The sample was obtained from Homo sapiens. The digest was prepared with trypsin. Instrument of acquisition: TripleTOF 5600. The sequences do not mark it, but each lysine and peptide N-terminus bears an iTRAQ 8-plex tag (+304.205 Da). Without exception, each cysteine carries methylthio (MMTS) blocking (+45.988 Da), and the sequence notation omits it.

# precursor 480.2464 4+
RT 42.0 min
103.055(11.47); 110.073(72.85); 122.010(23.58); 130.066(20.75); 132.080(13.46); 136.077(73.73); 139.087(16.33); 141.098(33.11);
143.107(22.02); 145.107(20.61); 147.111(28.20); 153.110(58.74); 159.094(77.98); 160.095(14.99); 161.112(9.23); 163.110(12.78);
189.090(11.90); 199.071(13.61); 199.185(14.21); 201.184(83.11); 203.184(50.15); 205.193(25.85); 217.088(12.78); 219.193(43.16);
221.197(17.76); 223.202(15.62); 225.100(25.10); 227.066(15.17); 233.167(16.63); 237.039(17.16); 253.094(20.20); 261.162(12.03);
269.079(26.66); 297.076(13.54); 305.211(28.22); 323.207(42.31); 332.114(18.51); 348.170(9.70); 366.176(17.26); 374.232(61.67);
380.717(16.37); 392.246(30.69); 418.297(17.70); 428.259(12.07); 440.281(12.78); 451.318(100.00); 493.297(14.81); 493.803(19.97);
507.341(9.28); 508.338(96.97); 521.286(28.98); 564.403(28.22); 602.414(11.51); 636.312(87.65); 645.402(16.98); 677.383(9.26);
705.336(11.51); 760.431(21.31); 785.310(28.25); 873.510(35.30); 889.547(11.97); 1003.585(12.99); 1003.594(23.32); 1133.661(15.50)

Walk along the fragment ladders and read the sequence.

The precursor has m/z 480.2464 and charge 4+, which gives a neutral mass of 1916.956 Da.

Reading from the C-terminal end, the y series starts at water plus a proton (19.018):
y1 451.318: +432.300 = K(+304.21)
y2 508.338: +57.020 = G
y3 645.402: +137.064 = H
y4 760.431: +115.029 = D
y5 873.510: +113.079 = L/I
y7 1133.661: +260.151 = a gap consistent with F + L/I
MH+ minus the last y ion: 784.30 = an unassigned stretch

b ions: N-terminus first, starting mass one proton (1.007):
b1 392.246: +391.239 = S with the terminal +304.21
b2 521.286: +129.040 = E
b3 636.312: +115.026 = D
b4 785.310: +148.998 = C(+45.99)

These singly charged ions give only part of the sequence: SEDC{260.151}LDHGK. Any L could be I.

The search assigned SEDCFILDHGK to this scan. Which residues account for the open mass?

260.151: FI, 260.152 by calculation
The peptide's calculated mass is 1916.959 Da.

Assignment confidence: firm
Peak identities:
ion	m/z
imm H	110.073
intact tag	305.211
y3++	323.207
int LDH	366.176
y4++	380.717
b1+	392.246
y5-H2O++	428.259
y1+	451.318
a2+	493.297
y6++	493.803
y2+	508.338
b2+	521.286
b3+	636.312
y3+	645.402
y4+	760.431
b4+	785.310
y5+	873.510
y7+	1133.661